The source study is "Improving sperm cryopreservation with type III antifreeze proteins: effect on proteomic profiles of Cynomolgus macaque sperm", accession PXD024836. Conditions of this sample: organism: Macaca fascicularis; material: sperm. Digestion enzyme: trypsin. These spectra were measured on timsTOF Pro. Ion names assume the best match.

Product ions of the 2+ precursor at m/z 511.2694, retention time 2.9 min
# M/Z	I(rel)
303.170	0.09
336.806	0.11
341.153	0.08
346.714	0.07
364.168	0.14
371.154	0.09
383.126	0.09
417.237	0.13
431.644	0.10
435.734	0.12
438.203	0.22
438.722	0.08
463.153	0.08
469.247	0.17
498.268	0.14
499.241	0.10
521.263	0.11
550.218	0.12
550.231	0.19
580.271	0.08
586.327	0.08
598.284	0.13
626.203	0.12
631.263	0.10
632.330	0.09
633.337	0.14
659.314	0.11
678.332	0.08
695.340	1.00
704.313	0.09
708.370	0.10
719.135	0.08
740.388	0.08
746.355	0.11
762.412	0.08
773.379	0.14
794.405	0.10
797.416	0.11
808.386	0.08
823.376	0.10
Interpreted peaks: y4 at 469.247; y5 at 598.284; y6 at 695.340; y7 at 794.405; y6-NH3 at 678.332
Sequence: GAVVPEHGQK, probability 0.90
Chemical formula: C44H72N14O14
Theoretical neutral mass: 1020.5352 Da
Error: -10.8 ppm
Explained intensity: 28%
Measured neutral mass: 1020.524 Da